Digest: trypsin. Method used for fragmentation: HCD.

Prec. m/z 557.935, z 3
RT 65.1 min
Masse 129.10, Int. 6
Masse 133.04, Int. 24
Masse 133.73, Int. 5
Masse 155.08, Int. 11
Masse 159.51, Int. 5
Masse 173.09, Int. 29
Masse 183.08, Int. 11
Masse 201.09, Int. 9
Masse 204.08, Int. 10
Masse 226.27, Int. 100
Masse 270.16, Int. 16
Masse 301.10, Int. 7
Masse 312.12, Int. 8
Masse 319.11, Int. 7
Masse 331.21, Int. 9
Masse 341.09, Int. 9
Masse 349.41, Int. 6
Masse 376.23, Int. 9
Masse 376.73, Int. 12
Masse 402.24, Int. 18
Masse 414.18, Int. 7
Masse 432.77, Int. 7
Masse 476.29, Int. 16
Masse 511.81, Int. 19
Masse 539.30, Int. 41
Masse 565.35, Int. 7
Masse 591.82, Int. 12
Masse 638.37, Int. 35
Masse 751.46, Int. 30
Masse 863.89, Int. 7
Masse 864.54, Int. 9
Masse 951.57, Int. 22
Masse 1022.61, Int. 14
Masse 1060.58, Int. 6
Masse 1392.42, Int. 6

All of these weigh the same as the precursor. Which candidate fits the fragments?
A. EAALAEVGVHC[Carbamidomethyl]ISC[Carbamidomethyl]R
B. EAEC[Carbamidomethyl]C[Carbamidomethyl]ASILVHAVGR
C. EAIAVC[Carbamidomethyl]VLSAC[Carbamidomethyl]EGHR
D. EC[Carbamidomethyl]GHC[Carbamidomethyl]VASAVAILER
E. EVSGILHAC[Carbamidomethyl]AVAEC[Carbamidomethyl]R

Pick B, EAEC[Carbamidomethyl]C[Carbamidomethyl]ASILVHAVGR. How many b and y ions match? 1 for A, 15 for B, 1 for C, 0 for D and 0 for E.

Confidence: 99%
Assigned peaks:
  539.30 y5
  638.37 y6
  751.46 y7
  173.09 a2
  133.04 Imm-C(cam)
  951.57 y9
  511.81 y10²⁺
  402.24 y4
  476.29 y9²⁺
  270.16 y5²⁺
  1022.61 y10
  591.82 y11²⁺
  183.08 b2-H2O
  331.21 y3
  864.54 y8
  376.23 y7²⁺
  201.09 b2
  312.12 b3-H2O
  319.11 int. C[Carbamidomethyl]AS
  301.10 int. C[Carbamidomethyl]AS-H2O
  432.77 y8²⁺